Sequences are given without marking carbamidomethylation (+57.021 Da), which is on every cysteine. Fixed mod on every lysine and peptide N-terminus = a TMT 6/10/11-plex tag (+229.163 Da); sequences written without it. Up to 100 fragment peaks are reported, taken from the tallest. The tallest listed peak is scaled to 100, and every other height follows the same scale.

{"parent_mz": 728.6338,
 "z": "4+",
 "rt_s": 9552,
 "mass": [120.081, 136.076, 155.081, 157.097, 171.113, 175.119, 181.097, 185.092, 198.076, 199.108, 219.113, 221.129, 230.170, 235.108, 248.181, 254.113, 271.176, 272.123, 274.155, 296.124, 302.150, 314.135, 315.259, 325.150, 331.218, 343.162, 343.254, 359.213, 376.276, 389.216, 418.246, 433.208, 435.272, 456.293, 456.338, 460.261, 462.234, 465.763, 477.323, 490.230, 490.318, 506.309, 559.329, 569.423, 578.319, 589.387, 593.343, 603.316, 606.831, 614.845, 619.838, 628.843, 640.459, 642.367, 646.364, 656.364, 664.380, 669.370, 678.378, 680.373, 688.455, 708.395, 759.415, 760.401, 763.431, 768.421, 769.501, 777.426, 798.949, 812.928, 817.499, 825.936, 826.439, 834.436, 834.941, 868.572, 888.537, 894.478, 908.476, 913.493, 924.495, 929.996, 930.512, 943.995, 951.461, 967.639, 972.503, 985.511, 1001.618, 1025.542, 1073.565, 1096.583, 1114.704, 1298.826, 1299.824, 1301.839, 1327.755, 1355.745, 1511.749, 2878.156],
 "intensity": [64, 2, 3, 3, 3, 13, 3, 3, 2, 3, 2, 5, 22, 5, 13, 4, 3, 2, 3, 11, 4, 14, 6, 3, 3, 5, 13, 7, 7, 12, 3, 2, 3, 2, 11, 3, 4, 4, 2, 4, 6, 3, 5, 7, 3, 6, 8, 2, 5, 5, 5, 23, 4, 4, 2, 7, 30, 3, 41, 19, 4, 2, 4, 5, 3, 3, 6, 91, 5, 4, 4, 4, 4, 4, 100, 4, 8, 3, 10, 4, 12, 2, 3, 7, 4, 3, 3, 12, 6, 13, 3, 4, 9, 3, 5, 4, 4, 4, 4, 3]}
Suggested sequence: ETVSQRPGATVPTDFATFPSSAFLR [99%]
Modifications: only the fixed ones; Matched intensity: 70%; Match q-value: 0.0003; Protein's organism: Homo sapiens
Fragment annotation:
834.94  b14^2
777.43  y7
120.08  immonium F
678.38  b11^2
628.84  b10^2
230.17  intact tag
680.37  y6
314.14  internal PTD
1025.54  y9
175.12  y1
985.51  b17-18^2
924.50  y8
389.22  y7^2
296.12  internal PTD-18
908.48  b15^2
593.34  y5
359.21  b1
944.00  b16^2
619.84  b10-18^2
760.40  y7-17
559.33  b3
343.16  internal PSSA
254.11  internal PSS-18
1327.76  a11
913.49  b6-17
826.44  b14-18^2 isotope
759.42  y7-18
490.23  internal PSSAF
825.94  b14-18^2
465.76  b6^2
1355.75  b11
1096.58  y10
185.09  internal PS
930.51  b6
506.31  y4
157.10  internal PS-28
199.11  internal PT
460.26  b2
418.25  y3-17
155.08  internal PG
181.10  internal PT-18
271.18  y2-17
171.11  internal PT-28
578.32  b9^2
435.27  y3
331.22  a1
768.42  b13-18^2
669.37  b11-18^2
272.12  internal PSS
603.32  internal PSSAFL
646.36  b4
219.11  internal FA
433.21  internal TFPS
Another precursor seems to contribute: IIIAEVVNK, charge 2, m/z 728.98; its peaks: y1 376.28, b2 456.34, y2 490.32, b3 569.42, y3 589.39, b4 640.46, y4 688.46, b5 769.50, y5 817.50, b6 868.57, y6 888.54, b7 967.64, y7 1001.62, y8 1114.70

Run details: organism=Homo sapiens. Experimental condition: material: lung tissue; clinical group: never-smoker lung adenocarcinoma without EGFR or ALK alteration; extract: tryptic peptides, high-pH reversed-phase fraction, global proteome; fraction: 23. Enzyme: trypsin. Acquired on Q Exactive with HCD.